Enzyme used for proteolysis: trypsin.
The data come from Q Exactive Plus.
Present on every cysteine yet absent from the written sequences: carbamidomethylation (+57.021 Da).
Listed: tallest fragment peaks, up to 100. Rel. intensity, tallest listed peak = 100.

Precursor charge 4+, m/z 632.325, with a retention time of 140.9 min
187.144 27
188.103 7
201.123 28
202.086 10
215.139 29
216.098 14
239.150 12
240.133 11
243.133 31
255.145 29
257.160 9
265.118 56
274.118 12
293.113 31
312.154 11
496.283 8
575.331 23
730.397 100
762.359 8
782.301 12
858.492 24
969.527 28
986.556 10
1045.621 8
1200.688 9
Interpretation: YENTGFSWLEVTIQKPHLQVH (90%)
Mods: none; Theoretical neutral mass: 2525.2703 Da; Cleavages seen: 7 of 20; Termini: one end was not made by the enzyme; Stretches of unproven order: Y1-E2, N3-V11, T12-I13, P16-H17, L18-Q19, V20-H21
Interpreted peaks: 730.397 y6+; 265.118 a2+; 243.133 internal LE; 293.113 b2+; 255.145 y2+; 215.139 internal TI; 969.527 y8-NH3+; 201.123 internal VT; 187.144 internal TI-CO; 858.492 y7+; 575.331 internal PHLQV; 216.098 internal NT; 782.301 b7-NH3+; 274.118 internal SW; 240.133 y4-NH3++; 986.556 y8+; 257.160 internal QK; 1200.688 y10+; 496.283 y4+; 188.103 internal NT-CO